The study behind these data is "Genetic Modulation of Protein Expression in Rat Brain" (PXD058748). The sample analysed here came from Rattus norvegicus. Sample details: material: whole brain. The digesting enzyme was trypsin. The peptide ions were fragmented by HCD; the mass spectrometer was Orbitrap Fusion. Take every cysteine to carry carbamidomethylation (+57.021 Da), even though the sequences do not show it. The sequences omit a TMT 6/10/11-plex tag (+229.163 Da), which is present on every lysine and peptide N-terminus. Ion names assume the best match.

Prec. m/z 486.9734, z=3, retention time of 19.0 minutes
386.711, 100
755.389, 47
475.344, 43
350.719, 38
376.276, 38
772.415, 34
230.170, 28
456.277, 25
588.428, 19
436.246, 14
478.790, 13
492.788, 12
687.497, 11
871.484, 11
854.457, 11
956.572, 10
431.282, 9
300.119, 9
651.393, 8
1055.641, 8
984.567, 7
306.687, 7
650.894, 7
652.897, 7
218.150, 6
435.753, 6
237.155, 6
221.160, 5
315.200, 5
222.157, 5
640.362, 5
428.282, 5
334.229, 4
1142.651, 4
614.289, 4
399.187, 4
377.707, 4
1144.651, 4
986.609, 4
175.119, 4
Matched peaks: y1 (376.276); y2 (475.344); y3 (588.428); y4 (687.497); y7 (986.609); b2 2+ (237.155); b5 (772.415); b5 2+ (386.711); b6 (871.484); b6 2+ (436.246); b7 (984.567); b7 2+ (492.788); b2-NH3 (456.277); b4-NH3 (640.362); b5-NH3 (755.389); b5-H2O 2+ (377.707); b6-NH3 (854.457); a7 (956.572); internal PSD (300.119); internal PSDV (399.187); whole tag (230.170)
Sequence: SRPSDVIVK [99%]
PTMs: only the fixed ones
Elemental formula: C59[13C]8H117N15[15N]2O18
Intensity explained: 74%
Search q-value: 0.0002
From protein: RCG46046 (Astn1, A6ID38)
Location: 1142-1150
Protein's organism: Rattus norvegicus
Neutral mass: 1457.898 Da